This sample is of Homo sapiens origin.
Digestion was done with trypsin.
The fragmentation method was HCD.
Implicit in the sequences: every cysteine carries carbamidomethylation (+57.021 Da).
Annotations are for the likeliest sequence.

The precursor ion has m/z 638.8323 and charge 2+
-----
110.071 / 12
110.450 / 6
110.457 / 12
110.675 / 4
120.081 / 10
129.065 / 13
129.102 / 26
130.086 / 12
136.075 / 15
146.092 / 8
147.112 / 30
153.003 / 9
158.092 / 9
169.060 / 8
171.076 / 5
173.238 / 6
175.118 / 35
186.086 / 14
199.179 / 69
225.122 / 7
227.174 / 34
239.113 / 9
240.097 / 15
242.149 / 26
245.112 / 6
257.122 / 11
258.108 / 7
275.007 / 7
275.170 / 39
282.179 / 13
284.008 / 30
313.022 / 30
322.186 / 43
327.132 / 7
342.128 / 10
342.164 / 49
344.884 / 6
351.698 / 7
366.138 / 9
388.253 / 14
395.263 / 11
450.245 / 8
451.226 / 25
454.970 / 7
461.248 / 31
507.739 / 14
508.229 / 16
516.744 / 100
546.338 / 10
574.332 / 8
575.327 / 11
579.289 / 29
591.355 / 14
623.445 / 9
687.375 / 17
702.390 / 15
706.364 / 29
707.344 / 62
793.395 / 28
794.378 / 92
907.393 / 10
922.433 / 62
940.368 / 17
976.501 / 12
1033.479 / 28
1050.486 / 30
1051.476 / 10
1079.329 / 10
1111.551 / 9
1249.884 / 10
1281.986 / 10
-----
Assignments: y9-H2O++ = 516.744; y7 = 794.378; a2 = 199.179; y6 = 707.344; y8 = 922.433; y2 = 322.186; y1 = 175.118; b2 = 227.174; y9 = 1050.486; y4 = 579.289; internal LQ = 242.149; y3 = 451.226; internal GA = 129.065; internal QQ = 257.122; imm F = 120.081; y1-NH3 = 158.092; internal QQ[Deamidated] = 258.108
Match: LLQQSGAQQ[Deamidated]FR [medium] / LLQQSGAQ[Deamidated]QFR [very low]
From protein: UAP56-interacting factor (FYTTD1, Q96QD9) | Protein positions: 57-67